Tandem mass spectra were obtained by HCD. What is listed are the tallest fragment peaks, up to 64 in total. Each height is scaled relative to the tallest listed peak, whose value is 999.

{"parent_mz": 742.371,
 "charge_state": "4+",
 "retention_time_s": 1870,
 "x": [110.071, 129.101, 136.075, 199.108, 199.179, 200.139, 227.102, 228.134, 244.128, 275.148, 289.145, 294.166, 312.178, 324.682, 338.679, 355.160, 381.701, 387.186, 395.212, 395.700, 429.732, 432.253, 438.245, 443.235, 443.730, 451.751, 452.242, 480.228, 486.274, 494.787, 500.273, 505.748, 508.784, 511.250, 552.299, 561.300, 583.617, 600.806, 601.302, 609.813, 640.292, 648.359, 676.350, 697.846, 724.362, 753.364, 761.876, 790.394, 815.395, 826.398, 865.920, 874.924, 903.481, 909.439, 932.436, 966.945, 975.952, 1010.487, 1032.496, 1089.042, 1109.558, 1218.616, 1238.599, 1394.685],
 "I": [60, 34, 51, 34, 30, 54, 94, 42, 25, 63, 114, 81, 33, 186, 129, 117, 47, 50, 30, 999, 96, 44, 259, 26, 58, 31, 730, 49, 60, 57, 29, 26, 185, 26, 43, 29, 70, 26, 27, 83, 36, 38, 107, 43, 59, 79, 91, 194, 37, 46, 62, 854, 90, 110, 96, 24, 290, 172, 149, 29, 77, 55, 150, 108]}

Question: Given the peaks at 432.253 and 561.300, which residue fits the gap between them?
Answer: Observed 129.047, residue mass 129.043, matched to glutamate (E).

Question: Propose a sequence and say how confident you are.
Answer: HRQ[+0.9840]GPVNLLSDPEQGVEVTGQYEREK 0.99

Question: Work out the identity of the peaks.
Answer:
b7++	395.700
y15++	874.924
b8++	452.242
y17++	975.952
b7	790.394
b9++	508.784
y8	1010.487
y10	1238.599
y18++	1032.496
b6++	338.679
int PEQ	355.160
b5++	289.145
y7	909.439
y12	1394.685
b6	676.350
y16++	932.436
int PE	227.102
y13++	761.876
b8	903.481
b11++	609.813
b2	294.166
y13-NH3++	753.364
y9	1109.558
y15+++	583.617
y15-H2O++	865.920
imm. H	110.071
y5	724.362
b8-NH3++	443.730
b11	1218.616
int NL-CO	200.139
imm. Y	136.075
b7-NH3++	387.186
b4	480.228
y14++	826.398
y3	432.253
b10++	552.299
y12++	697.846
int NL	228.134
a6	648.359
b15++	815.395
int PEQGVE	640.292
int PE-CO	199.108
y1-H2O	129.101
a3	395.212
b9-NH3++	500.273
y4	561.300
y19++	1089.042
b11-NH3++	601.302
b11-H2O++	600.806
int PEQGV	511.250
y8++	505.748
b8-H2O++	443.235
y17-H2O++	966.945

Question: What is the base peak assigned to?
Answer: Identity of m/z 395.700: b7++ - the first 7 residues (HRQGPVN), charge 2+.

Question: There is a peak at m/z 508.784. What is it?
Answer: What appears at m/z 508.784 is b9++, namely the first 9 residues (HRQGPVNLL), charge 2+.